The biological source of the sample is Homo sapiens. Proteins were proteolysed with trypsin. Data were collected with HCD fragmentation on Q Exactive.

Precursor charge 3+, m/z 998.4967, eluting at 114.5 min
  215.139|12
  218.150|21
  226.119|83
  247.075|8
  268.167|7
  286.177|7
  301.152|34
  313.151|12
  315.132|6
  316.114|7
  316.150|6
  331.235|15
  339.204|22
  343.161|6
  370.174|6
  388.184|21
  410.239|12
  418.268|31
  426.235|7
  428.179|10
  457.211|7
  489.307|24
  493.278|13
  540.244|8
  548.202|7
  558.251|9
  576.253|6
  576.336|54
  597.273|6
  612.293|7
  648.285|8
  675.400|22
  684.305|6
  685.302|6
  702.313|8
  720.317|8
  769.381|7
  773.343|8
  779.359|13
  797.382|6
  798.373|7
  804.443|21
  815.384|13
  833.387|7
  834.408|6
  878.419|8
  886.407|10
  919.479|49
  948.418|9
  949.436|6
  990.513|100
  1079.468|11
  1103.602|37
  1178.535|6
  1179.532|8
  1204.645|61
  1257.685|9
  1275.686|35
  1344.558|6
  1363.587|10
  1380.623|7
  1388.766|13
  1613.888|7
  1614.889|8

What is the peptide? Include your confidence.
SNVSSTGSIDMVDSPQLATLADEVSASLAK
Match probability: 99%

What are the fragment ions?
990.513: y10; 226.119: internal PQ; 1204.645: y12; 576.336: y6; 919.479: y9; 1103.602: y11; 1275.686: y13; 301.152: b3; 418.268: y4; 489.307: y5; 339.204: internal PQL; 675.400: y7; 218.150: y2; 388.184: b4; 804.443: y8; 331.235: y3; 815.384: b9-H2O; 1388.766: y14; 313.151: internal SPQ; 215.139: internal TL; 410.239: internal PQLA; 1079.468: b11; 428.179: internal DSPQ; 1363.587: b14-NH3; 948.418: b10; 558.251: b6-H2O; 1257.685: y13-H2O; 1179.532: b12 isotope; 720.317: b8; 247.075: internal DM; 1614.889: y16 isotope; 702.313: b8-H2O; 268.167: internal LAT-H2O; 286.177: internal LAT; 1613.888: y16; 833.387: b9; 316.114: internal ADE; 426.235: internal SPQL; 457.211: b5-H2O; 316.150: internal SID; 1178.535: b12; 576.253: b6; 370.174: b4-H2O

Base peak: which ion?
Identity of m/z 990.513: y10 - the last 10 residues (ADEVSASLAK), charge 1+.

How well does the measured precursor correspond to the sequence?
The error is +4.5 ppm relative to the theoretical m/z of 998.4922.

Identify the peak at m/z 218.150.
That's y2 at m/z 218.150, in other words the last 2 residues (AK), charge 1+.

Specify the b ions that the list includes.
b3, b4, b6, b8, b9, b10, b11 and b12.